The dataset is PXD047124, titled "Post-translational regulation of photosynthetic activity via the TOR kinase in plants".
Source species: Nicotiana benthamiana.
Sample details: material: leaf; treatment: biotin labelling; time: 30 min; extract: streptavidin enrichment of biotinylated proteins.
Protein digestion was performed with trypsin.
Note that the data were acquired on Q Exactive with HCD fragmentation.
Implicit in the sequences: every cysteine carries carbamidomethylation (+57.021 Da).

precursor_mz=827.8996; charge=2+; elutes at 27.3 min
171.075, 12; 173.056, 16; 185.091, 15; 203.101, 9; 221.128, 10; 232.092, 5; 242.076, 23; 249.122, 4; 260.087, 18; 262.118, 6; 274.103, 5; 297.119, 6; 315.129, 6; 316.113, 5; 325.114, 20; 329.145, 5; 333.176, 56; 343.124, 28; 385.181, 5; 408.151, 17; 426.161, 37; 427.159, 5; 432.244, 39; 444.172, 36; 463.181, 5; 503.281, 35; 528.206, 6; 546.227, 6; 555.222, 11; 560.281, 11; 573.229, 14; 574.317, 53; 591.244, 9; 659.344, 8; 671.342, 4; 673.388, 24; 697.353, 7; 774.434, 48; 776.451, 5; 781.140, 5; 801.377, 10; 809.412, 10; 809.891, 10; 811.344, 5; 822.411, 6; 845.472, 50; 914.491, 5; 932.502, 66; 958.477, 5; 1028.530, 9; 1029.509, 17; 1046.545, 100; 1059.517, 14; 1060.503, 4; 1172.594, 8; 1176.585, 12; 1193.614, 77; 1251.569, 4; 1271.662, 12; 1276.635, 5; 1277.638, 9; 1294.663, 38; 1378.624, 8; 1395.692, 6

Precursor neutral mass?
Result 1653.785 Da; calc: (m/z − 1.00728) × 2.

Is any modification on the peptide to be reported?
No modification to report.

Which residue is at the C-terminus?
It is lysine (K).

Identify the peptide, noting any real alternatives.
DGSTTFNSATVAAVGEK, 0.99

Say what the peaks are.
y3 333.176; y4 432.244; y5 503.281; y6 574.317; y7 673.388; y8 774.434; y9 845.472; y10 932.502; y11 1046.545; y12 1193.614; y13 1294.663; b2 173.056; b3 260.087; y10-H2O 914.491; y11-H2O 1028.530; y11-NH3 1029.509; y12-NH3 1176.585; y13-NH3 1277.638; b3-H2O 242.076; b4-H2O 343.124; b5-H2O 444.172; b6-H2O 591.244; a3 232.092; int(TT-H2O) 185.091; int(TT) 203.101; int(TF-CO) 221.128; int(TF) 249.122; int(FN) 262.118

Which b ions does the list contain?
b2 and b3.

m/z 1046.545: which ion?
The signal at m/z 1046.545 corresponds to y11, namely the last 11 residues (NSATVAAVGEK), charge 1+.